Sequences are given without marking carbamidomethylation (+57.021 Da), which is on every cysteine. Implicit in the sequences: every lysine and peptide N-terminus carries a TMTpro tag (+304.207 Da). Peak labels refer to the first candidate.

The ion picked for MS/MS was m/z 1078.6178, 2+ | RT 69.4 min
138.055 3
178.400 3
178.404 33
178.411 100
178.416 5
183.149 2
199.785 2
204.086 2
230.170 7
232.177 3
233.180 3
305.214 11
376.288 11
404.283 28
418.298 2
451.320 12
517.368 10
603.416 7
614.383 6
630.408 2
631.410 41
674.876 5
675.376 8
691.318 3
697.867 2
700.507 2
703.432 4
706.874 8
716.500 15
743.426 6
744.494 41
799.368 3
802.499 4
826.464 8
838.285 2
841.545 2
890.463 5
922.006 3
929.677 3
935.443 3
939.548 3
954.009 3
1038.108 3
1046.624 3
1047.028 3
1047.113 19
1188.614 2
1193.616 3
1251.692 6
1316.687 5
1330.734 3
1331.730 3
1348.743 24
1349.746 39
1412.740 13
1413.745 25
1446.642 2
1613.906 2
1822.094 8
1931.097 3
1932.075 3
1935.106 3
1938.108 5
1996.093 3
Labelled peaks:
305.214 → whole tag
376.288 → a1+
404.283 → b1+
451.320 → y1+
517.368 → b2+
603.416 → a3+
614.383 → y2+
631.410 → b3+
674.876 → y9-CH4SO++
675.376 → y9-CH4SO++ 13C
697.867 → y9-H2O++
706.874 → y9++
716.500 → a4+
743.426 → y3+
744.494 → b4+
826.464 → y4-CH4SO+
841.545 → b5+
890.463 → y4+
939.548 → y5-CH4SO+
1046.624 → p-CH4SO++
1251.692 → y8-CH4SO+
1348.743 → y9-CH4SO+
1349.746 → y9-CH4SO+ 13C
1412.740 → y9+
First choice: VLNLPPNTIM(+15.99)EYK - 0.99
Modifications: oxidation on M10 | Molecular formula: C86[13C]14H164N18[15N]4O27S | Mass error: +0.1 ppm | Explained intensity: 52% | Backbone bonds with an ion: 9 of 12 | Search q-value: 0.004 | Organism: Homo sapiens | Measured neutral mass: 2155.221 Da | Stretches of unproven order: P6-I9

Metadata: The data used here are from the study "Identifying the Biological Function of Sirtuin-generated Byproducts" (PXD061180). The sample is from Homo sapiens. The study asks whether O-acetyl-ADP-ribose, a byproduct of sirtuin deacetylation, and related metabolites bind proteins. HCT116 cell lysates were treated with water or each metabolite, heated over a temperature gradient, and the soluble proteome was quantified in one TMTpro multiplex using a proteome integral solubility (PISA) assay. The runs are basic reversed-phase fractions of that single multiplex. Recorded for this sample: strain: HCT116; material: cell lysate; extract: soluble fraction after 48-58 °C heat gradient; multiplexed treatments: water control, O-acetyl-ADP-ribose, ADP-ribose, nicotinamide, NAD, AMP (1 mM each). Digested with trypsin. The mass spectrometer used was Orbitrap Fusion Lumos, with HCD as the fragmentation method.